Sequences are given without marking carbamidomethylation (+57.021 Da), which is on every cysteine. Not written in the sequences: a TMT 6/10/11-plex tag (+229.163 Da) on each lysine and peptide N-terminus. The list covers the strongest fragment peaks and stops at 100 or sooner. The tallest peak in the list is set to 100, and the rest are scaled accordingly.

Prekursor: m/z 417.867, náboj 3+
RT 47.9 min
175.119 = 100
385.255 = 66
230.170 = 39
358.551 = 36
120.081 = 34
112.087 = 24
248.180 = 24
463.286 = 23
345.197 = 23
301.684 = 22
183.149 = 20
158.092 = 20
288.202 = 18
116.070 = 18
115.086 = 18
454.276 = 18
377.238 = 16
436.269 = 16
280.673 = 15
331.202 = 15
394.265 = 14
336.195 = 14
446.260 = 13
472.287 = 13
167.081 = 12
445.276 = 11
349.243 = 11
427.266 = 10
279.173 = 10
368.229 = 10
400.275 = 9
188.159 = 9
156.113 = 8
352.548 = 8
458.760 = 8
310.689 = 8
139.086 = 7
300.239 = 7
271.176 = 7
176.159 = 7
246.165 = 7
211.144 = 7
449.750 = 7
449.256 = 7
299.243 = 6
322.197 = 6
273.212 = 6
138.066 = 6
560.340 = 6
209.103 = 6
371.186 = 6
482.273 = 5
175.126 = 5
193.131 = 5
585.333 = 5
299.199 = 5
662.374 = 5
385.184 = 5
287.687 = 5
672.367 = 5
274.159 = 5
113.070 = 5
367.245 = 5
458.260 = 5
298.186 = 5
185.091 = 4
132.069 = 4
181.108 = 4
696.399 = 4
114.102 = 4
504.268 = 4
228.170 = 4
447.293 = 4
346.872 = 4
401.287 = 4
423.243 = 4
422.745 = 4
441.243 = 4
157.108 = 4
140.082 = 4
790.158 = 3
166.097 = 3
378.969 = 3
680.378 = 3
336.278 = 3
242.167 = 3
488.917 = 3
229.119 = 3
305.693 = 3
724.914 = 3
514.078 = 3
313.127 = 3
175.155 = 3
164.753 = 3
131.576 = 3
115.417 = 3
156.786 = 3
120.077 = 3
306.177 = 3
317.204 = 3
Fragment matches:
175.12 → y1
288.20 → y2
385.26 → y3
193.13 → y3++
377.24 → b1
157.11 → y1-H2O
158.09 → y1-NH3
271.18 → y2-NH3
367.25 → y3-H2O
368.23 → y3-NH3
454.28 → y4-H3PO4
305.69 → y5-H3PO4++
446.26 → b2-H3PO4
301.68 → b3-H3PO4++
385.18 → b4-H3PO4++
349.24 → a1
112.09 → immonium R-NH3
120.08 → immonium F
230.17 → cleaved tag
Candidate: FS[Phospho]RS[Phospho]PIR
Reliability: 99%
Theoretical neutral mass: 1250.5777 Da
Matched intensity: 41%
Bonds covered: 4 of 6
Protein's organism: Homo sapiens
Residues whose order the peaks leave open: S2-S4

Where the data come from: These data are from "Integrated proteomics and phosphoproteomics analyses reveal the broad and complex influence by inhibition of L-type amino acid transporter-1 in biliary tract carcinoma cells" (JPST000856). Sampled organism(s): Homo sapiens. Conditions of this sample: strain: KKU-100; material: biliary tract cancer cells; extract: IMAC phosphopeptide enrichment. Protein cleavage by trypsin. Note that the instrument was Q Exactive.